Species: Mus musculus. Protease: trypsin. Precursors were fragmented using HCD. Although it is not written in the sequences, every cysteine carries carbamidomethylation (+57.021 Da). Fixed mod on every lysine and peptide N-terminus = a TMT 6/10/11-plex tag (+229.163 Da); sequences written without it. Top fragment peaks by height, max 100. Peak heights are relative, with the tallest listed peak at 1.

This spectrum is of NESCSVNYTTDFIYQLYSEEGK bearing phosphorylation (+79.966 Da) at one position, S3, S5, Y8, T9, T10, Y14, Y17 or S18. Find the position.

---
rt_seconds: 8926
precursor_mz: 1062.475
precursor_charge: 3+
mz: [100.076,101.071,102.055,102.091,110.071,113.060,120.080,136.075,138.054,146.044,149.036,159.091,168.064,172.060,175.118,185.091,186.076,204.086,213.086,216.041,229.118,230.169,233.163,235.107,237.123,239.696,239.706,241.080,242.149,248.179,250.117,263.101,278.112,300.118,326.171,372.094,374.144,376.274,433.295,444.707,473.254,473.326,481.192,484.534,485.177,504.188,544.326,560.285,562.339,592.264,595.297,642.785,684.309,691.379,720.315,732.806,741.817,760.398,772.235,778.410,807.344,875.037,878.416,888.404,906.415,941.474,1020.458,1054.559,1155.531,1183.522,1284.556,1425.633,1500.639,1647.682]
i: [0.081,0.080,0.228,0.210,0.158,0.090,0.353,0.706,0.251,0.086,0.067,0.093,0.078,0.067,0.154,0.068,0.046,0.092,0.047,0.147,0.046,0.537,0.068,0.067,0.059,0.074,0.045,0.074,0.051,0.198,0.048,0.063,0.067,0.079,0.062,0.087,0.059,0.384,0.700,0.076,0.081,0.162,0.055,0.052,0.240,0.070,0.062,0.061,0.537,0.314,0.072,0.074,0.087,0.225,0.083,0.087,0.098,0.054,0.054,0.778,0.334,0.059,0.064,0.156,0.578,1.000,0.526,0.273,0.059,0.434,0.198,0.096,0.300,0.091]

Looking at y6+ at 941.474 and y7+ at 1054.559, the match is with Y14, not with Y17. A fit to y9+ at 1425.633 and b11+ at 1500.639 is obtained with Y14 and not with T10. It is Y14, and not S18, that fits y5+ at 778.410, y6+ at 941.474 and y7+ at 1054.559. It is on Y14, making the peptide NESCSVNYTTDFIY[Phospho]QLYSEEGK.

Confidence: 0.90
Peak labels: imm. Q at 101.07; imm. E at 102.06; imm. F at 120.08; imm. Y at 136.08; imm. Y(ph) at 216.04; whole tag at 230.17; internal DF-CO at 235.11; internal QL at 242.15; internal NY-CO at 250.12; internal DF at 263.10; internal NY at 278.11; internal Y[Phospho]Q at 372.09; y1+ at 376.27; y2+ at 433.30; b2+ at 473.25; internal YTTD at 481.19; internal IY[Phospho]Q at 485.18; internal FIY[Phospho] at 504.19; y3-H2O+ at 544.33; b3+ at 560.29; y3+ at 562.34; y4+ at 691.38; b4+ at 720.32; y5-H2O+ at 760.40; y5+ at 778.41; b5+ at 807.34; a6+ at 878.42; b6-H2O+ at 888.40; b6+ at 906.42; y6+ at 941.47; b7+ at 1020.46; y7+ at 1054.56; a8+ at 1155.53; b8+ at 1183.52; b9+ at 1284.56; y9+ at 1425.63; b11+ at 1500.64